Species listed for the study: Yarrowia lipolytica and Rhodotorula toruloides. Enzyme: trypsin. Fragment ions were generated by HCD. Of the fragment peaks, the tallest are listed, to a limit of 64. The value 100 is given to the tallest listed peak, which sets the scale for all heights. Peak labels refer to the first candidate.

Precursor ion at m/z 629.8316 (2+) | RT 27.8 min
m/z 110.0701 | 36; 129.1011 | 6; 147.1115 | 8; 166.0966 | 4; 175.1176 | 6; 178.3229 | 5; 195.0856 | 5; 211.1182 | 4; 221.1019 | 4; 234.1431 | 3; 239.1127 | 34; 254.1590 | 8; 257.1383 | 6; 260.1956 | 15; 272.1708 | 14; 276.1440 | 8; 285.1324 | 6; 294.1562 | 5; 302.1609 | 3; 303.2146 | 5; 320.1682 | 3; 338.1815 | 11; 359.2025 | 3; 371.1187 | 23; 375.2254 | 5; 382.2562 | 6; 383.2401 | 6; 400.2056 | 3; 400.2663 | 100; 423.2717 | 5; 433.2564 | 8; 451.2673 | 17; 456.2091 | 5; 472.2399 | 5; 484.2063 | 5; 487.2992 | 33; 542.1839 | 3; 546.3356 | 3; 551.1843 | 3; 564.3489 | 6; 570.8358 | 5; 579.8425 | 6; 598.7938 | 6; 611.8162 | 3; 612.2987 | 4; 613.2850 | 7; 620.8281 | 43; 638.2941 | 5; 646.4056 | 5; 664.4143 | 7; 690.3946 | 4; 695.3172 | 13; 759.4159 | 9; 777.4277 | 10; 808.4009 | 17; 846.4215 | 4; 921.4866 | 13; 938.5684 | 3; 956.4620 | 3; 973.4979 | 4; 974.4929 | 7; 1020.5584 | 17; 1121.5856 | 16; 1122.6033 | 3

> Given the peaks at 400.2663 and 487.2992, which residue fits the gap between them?
The separation is 87.0329, consistent with serine (S) at residue mass 87.0320.

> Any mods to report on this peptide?
Yes. The peptide carries the following: trioxidation on C7.

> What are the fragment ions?
147.1115 y1
303.2146 y2
400.2663 y3
487.2992 y4
638.2941 y5
695.3172 y6
808.4009 y7
921.4866 y8
1020.5584 y9
1121.5856 y10
239.1127 b2
338.1815 b3
451.2673 b4
564.3489 b5
956.4620 b9
129.1011 y1-H2O
382.2562 y3-H2O
383.2401 y3-NH3
221.1019 b2-H2O
320.1682 b3-H2O
433.2564 b4-H2O
546.3356 b5-H2O
211.1182 a2
423.2717 a4
620.8281 precursor-H2O++
110.0701 imm H

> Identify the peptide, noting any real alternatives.
HTVILGC(+47.98)SPRK
Probability correct: 0.90

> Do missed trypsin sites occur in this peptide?
The number of missed sites is 1: after R10.

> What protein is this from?
Large ribosomal subunit protein uL3m (FGENESH: predicted gene_7.26, A0A0K3CGX9, Rhodotorula toruloides), residues 107 to 117.

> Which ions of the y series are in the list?
y1, y2, y3, y4, y5, y6, y7, y8, y9 and y10.

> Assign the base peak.
m/z 400.2663 corresponds to y3, i.e. the last 3 residues (PRK), charge 1+.